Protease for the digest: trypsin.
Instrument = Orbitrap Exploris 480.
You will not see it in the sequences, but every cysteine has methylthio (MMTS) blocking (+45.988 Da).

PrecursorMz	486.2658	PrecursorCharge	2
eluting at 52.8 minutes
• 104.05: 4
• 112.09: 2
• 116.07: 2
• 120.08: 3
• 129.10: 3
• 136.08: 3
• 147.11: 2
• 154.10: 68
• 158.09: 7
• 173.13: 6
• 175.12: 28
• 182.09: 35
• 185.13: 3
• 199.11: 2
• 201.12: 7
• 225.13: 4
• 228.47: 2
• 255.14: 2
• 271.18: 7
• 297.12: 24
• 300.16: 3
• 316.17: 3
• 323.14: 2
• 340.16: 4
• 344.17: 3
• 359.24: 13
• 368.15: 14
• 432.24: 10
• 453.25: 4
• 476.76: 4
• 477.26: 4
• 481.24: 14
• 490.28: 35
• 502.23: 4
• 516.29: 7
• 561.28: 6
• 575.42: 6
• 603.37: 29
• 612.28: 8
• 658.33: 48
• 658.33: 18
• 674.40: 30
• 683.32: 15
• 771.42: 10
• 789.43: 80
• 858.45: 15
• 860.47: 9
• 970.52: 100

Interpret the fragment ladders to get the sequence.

The precursor at m/z 486.2658 with charge 2+ has a neutral mass of 970.517 Da.

In the y series, reading runs from the C-terminus and begins at water plus a proton (19.018):
y1 175.12: +156.10 = R
y3 432.24: +257.12 = a gap, perhaps A + W, or E + K, or E + Q
y4 561.28: +129.04 = E
y5 658.33: +97.05 = P
y6 771.42: +113.09 = L/I
y7 858.45: +87.03 = S
Remainder from the last y ion to MH+: 113.07 = L/I

What the steps support is LSLPE(257.12 Da)R; they leave the rest open. Mass does not tell L from I, so L stands for either.

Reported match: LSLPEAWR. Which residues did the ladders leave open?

257.12: AW, 257.116 by calculation
The whole peptide comes to 970.524 Da, against 970.517 measured.

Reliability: probable
Ion assignments:
175.12	y1
432.24	y3
561.28	y4
658.33	y5
771.42	y6
858.45	y7
201.12	b2
158.09	y1-NH3
344.17	y2-NH3
173.13	a2
477.26	prec-H2O 2+
112.09	imm. R-NH3